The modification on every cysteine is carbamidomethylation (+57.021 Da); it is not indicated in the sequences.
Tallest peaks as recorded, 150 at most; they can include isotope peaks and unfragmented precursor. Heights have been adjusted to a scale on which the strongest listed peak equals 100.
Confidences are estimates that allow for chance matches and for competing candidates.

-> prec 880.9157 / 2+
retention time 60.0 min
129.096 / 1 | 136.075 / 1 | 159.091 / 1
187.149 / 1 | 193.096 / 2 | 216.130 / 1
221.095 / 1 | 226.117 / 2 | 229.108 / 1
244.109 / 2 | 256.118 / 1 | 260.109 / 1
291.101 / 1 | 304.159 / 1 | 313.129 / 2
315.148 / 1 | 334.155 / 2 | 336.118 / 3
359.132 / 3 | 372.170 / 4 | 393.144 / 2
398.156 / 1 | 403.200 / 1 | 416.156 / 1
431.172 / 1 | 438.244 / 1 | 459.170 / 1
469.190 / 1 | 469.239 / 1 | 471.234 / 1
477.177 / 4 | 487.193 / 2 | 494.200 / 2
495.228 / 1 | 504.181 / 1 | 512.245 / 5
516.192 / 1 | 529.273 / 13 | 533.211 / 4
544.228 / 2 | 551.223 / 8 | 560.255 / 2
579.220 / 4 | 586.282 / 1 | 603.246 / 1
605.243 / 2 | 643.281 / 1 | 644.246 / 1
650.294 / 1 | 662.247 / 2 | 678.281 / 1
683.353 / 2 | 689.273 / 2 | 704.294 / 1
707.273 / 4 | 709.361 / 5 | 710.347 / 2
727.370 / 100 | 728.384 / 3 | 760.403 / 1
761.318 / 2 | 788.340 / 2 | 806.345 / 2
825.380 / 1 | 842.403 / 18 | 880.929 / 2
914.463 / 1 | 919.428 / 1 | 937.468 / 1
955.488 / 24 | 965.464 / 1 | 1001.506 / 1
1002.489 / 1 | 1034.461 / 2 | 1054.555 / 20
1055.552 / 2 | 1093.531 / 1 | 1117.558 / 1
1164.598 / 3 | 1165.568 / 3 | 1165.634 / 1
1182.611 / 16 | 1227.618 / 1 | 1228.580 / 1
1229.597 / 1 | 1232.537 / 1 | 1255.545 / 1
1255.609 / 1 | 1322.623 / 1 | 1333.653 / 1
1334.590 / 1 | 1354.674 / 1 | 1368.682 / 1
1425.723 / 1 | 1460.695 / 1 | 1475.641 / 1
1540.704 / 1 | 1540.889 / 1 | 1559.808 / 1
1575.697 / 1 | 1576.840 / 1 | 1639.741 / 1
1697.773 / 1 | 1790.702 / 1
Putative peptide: GYDGWQVLDPTPQER
Posterior probability: 99%
Other possibilities: n/a
Molecular formula: C78H113N21O26
Precursor error: +0.2 ppm
Share of listed intensity explained: 79%
Cleavages seen: 10 of 14
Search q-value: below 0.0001
Observed mass: 1759.817 Da
Identified fragments:
| m/z | ion |
|---|---|
| 136.08 | imm. Y |
| 159.09 | imm. W |
| 193.10 | a2 |
| 221.10 | b2 |
| 226.12 | internal PQ |
| 244.11 | internal GW |
| 304.16 | y2 |
| 315.15 | internal WQ |
| 336.12 | b3 |
| 359.13 | internal DGW |
| 372.17 | internal GWQ |
| 393.14 | b4 |
| 469.24 | y8-H2O(2+) |
| 471.23 | internal GWQV |
| 487.19 | internal DGWQ |
| 512.25 | y4-NH3 |
| 529.27 | y4 |
| 551.22 | a5 |
| 579.22 | b5 |
| 689.27 | b6-H2O |
| 707.27 | b6 |
| 709.36 | y6-H2O |
| 710.35 | y6-NH3 |
| 727.37 | y6 |
| 788.34 | b7-H2O |
| 806.35 | b7 |
| 825.38 | y7-NH3 |
| 842.40 | y7 |
| 919.43 | b8 |
| 937.47 | y8-H2O |
| 955.49 | y8 |
| 1034.46 | b9 |
| 1054.56 | y9 |
| 1055.55 | y9 M+1 |
| 1164.60 | y10-H2O |
| 1165.57 | y10-NH3 |
| 1182.61 | y10 |
| 1232.54 | b11 |
| 1368.68 | y11 |
| 1425.72 | y12 |

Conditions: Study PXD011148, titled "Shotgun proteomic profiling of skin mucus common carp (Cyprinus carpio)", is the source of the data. Sample source (organism): Cyprinus carpio. Recorded for this sample: material: skin mucus; treatment: Ichthyophthirius multifiliis exposure by cohabitation; time: 9 days post-exposure; group: exposed 9 days. Protease: trypsin. The instrument used was TripleTOF 5600.